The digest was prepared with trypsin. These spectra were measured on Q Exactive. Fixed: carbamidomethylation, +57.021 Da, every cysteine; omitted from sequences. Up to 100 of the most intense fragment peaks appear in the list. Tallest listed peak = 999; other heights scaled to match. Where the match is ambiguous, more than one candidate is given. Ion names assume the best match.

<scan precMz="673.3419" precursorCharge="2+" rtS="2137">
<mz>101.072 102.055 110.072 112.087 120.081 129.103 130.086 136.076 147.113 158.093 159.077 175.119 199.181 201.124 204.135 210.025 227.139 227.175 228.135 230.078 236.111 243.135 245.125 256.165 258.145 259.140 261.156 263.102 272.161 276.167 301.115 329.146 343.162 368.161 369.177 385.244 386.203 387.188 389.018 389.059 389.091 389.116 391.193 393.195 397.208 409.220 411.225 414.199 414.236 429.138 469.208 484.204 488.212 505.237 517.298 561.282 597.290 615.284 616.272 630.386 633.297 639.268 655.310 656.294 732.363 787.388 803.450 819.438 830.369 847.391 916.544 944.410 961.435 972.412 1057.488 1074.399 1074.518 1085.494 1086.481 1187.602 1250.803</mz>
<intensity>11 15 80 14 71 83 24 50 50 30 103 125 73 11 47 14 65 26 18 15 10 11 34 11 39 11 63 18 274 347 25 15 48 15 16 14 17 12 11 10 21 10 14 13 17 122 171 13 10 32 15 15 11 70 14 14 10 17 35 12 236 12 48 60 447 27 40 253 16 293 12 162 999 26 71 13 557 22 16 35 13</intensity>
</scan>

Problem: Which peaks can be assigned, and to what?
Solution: {"y1 +R": 175.119, "y2 +T": 276.167, "y3 +D": 391.193, "y4 +N": 505.237, "y5 +Q": 633.297, "y6 +V": 732.363, "y7 +D": 847.391, "y8 +N": 961.435, "y9 +I": 1074.518, "y10 +I": 1187.602, "b2 +SA": 159.077, "b3 +I": 272.161, "b4 +I": 385.244, "y1-NH3": 158.093, "y2-NH3": 259.140, "y4-NH3": 488.212, "y5-H2O": 615.284, "y5-NH3": 616.272, "y7-NH3": 830.369, "y8-NH3": 944.410, "y9-NH3": 1057.488, "b6-NH3": 597.290, "int. II-CO": 199.181, "int. II": 227.175, "int. IN": 228.135, "int. ND": 230.078, "int. NDV": 329.146, "int. IND": 343.162, "immonium Q": 101.072, "immonium R-NH3": 112.087}

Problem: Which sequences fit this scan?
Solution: SAIINDVQNDTR (confident, 99%)

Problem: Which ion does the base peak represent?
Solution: The ion y8 gives the peak at m/z 961.435; it corresponds to the last 8 residues (NDVQNDTR), charge 1+.

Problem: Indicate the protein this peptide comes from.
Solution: GAF domain-containing protein (FUT82_07225, A0A0B7GTQ0, Treponema phagedenis), residues 94 to 105.

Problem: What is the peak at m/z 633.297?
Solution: m/z 633.297 = y5; the last 5 residues (QNDTR), charge 1+.

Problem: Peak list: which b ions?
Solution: b2, b3 and b4.